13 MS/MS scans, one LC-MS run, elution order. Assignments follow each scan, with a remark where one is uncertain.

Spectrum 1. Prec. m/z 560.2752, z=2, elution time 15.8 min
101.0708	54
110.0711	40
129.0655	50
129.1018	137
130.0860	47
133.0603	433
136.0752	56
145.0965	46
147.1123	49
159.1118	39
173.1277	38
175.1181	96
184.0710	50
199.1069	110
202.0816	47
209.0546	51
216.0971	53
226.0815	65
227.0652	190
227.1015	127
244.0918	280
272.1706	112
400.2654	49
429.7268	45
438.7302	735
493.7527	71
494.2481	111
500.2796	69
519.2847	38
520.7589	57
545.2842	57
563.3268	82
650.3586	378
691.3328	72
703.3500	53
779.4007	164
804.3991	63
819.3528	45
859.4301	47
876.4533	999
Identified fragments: no ion series assigned
Leading candidate: unknown

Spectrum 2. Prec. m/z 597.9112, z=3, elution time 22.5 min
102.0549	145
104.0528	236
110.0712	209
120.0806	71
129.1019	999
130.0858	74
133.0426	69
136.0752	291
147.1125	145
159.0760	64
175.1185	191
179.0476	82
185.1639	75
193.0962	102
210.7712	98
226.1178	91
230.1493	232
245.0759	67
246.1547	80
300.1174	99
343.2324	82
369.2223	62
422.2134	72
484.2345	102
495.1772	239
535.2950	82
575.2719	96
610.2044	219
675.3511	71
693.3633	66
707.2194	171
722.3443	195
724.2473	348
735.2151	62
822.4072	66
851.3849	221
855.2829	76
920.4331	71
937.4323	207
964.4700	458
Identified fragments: no ion series assigned
Leading candidate: no peptide assigned

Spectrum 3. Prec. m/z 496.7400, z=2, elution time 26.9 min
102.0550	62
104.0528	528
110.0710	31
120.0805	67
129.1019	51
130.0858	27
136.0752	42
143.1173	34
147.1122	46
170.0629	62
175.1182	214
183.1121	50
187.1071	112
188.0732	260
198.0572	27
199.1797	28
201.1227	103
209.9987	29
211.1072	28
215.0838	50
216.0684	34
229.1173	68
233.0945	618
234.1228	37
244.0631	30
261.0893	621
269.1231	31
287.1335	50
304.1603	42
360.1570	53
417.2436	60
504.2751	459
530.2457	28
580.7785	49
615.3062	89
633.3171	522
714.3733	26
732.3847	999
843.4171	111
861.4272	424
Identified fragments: 102.0550 = a1 | 104.0528 = M immonium | 129.1019 = y1-H2O | 130.0858 = y1-NH3 | 147.1122 = y1 | 201.1227 = int VE-CO | 211.1072 = int VE-H2O | 229.1173 = int VE | 233.0945 = a2 | 261.0893 = b2 | 360.1570 = b3 | 504.2751 = y4 | 615.3062 = y5-H2O | 633.3171 = y5 | 714.3733 = y6-H2O | 732.3847 = y6
Leading candidate: EMVEM[Oxidation]PLK (15%); else MEDDQKVK (10%); else MEVEM[Oxidation]PLK (5%)

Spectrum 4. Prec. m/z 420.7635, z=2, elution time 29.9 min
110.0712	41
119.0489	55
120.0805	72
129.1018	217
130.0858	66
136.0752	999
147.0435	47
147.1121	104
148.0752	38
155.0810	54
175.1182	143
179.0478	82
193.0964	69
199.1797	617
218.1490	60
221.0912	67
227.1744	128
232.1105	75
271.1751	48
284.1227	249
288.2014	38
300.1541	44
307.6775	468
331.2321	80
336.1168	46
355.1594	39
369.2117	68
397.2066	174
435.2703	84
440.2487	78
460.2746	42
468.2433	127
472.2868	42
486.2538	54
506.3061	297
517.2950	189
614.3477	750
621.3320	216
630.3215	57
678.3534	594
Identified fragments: no ion series assigned
Leading candidate: no reliable match
Some peaks fit a peptide that may have been co-isolated: YGDAFIR, 2+, precursor 421.21. Ions: 175.1182 = y1 | 221.0912 = b2 | 288.2014 = y2 | 336.1168 = b3 | 435.2703 = y3 | 506.3061 = y4 | 621.3320 = y5 | 678.3534 = y6

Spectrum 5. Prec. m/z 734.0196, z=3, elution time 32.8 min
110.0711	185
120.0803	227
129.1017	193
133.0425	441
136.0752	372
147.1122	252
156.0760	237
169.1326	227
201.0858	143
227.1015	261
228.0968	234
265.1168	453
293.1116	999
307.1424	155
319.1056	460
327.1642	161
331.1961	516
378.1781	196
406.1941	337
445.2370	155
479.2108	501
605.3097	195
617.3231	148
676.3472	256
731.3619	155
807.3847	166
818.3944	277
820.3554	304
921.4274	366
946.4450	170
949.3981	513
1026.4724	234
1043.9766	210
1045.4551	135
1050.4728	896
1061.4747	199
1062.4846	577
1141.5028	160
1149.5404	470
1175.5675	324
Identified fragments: no ion series assigned
Leading candidate: no reliable match

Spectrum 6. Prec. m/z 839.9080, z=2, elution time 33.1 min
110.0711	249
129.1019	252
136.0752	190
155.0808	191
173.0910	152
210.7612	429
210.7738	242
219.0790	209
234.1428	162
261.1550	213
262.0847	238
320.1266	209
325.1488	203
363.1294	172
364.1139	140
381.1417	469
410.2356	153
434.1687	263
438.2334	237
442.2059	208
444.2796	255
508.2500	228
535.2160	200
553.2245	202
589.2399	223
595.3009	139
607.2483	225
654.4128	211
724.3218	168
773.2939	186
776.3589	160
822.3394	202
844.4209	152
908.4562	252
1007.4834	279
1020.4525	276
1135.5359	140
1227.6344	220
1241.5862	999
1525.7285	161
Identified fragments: 136.0752 = Y immonium | 155.0808 = b2-H2O | 173.0910 = b2 | 844.4209 = y7 | 1007.4834 = y8 | 1020.4525 = b9 | 1135.5359 = y9
Leading candidate: TAEELQYQGEQLNR (75%)

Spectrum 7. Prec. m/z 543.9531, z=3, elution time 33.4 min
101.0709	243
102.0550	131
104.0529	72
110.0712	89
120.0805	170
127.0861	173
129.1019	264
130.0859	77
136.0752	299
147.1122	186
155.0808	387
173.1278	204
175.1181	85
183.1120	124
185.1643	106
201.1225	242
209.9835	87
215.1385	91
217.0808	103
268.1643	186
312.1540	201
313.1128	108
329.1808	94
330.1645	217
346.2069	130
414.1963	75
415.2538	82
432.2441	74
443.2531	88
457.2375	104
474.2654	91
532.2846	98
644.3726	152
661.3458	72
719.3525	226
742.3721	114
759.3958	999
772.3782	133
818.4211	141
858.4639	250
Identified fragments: no ion series assigned
Leading candidate: none found

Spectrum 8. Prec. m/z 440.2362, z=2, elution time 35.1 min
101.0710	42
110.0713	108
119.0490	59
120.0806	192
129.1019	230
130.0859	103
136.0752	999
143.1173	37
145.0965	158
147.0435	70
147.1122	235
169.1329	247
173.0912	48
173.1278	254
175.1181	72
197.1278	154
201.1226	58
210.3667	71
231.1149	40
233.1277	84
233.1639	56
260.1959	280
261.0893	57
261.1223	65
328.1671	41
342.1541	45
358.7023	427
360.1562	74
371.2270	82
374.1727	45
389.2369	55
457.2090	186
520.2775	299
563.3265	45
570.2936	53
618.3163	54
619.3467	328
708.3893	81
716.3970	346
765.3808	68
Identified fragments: no ion series assigned
Leading candidate: no reliable match

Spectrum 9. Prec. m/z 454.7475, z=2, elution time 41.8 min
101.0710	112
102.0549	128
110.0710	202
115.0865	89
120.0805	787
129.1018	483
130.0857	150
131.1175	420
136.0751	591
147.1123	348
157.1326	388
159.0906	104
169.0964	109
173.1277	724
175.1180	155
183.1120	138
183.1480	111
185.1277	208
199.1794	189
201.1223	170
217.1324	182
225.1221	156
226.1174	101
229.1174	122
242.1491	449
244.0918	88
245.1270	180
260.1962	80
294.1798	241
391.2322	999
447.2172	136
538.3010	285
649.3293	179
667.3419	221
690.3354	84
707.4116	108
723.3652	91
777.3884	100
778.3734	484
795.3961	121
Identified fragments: 101.0710 = Q immonium | 102.0549 = E immonium | 120.0805 = F immonium | 129.1018 = y1-H2O | 130.0857 = y1-NH3 | 147.1123 = y1 | 217.1324 = int FP-CO | 225.1221 = b2-NH3 | 242.1491 = b2 | 245.1270 = int FP | 294.1798 = y2 | 391.2322 = y3 | 538.3010 = y4 | 649.3293 = y5-H2O | 667.3419 = y5 | 777.3884 = y6-H2O | 778.3734 = y6-NH3 | 795.3961 = y6
Leading candidate: LQEFPFK (99%)
Modifications: none
Molecular formula: C45H65N9O11
Calculated mass: 907.4804 Da
Matched intensity: 56%

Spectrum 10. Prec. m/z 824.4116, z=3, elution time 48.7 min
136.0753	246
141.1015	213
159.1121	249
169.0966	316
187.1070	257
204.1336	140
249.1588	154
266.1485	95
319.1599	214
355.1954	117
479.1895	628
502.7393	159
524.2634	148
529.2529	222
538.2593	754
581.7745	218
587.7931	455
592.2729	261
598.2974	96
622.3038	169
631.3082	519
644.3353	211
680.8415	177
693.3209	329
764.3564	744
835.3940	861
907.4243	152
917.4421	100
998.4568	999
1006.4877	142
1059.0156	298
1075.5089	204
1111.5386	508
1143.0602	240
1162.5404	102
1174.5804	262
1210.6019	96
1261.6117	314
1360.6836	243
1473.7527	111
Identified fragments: no ion series assigned
Leading candidate: not identified

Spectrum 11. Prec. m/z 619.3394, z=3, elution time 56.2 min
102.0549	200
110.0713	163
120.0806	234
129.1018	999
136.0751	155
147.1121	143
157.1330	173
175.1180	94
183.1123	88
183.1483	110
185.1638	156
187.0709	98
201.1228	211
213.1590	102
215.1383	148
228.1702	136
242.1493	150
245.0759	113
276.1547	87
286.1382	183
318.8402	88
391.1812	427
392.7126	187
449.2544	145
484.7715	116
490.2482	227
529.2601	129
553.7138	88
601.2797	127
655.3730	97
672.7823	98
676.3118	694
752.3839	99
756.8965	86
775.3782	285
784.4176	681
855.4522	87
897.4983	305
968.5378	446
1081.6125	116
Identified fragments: 102.0549 = E immonium | 185.1638 = int IV-CO | 187.0709 = int GE | 213.1590 = int IV | 228.1702 = int KV | 245.0759 = y2-H2O | 286.1382 = int VGE | 391.1812 = y3 | 392.7126 = b8^2 | 449.2544 = b9^2 | 484.7715 = b10^2 | 490.2482 = y4 | 601.2797 = y5-H2O | 676.3118 = y6 | 775.3782 = y7 | 784.4176 = b8 | 897.4983 = b9 | 968.5378 = b10 | 1081.6125 = b11
Leading candidate: GGKVEIEAIAIVGEVKDE (90%)
Modifications: none
Molecular formula: C81H138N20O29
Calculated mass: 1854.9939 Da
Matched intensity: 57%

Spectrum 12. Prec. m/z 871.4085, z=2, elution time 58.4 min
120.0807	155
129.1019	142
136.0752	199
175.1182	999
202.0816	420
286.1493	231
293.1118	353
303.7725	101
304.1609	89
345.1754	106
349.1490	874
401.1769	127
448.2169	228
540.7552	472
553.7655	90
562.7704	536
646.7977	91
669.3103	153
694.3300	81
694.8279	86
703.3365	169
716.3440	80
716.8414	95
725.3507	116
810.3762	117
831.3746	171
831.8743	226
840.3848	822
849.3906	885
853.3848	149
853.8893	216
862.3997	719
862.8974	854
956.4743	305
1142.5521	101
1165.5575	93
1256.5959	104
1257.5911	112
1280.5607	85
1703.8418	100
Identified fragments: no ion series assigned
Leading candidate: no reliable match

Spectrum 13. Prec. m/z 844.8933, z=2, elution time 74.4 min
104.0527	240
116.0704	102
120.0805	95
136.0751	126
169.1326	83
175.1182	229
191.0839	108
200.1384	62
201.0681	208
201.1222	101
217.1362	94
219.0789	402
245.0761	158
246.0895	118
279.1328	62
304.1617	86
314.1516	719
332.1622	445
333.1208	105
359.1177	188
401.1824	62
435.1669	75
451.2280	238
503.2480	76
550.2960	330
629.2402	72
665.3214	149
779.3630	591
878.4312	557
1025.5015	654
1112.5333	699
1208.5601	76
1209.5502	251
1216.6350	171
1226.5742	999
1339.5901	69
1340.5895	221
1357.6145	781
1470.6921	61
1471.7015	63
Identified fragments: no ion series assigned
Leading candidate: no peptide assigned

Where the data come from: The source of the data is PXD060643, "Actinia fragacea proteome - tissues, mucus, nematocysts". The analysed material came from Actinia fragacea. Experimental condition: extract: SDT buffer protein extract, trypsin digest. Enzyme used for proteolysis: trypsin. Measurements were performed with Q Exactive HF as the instrument.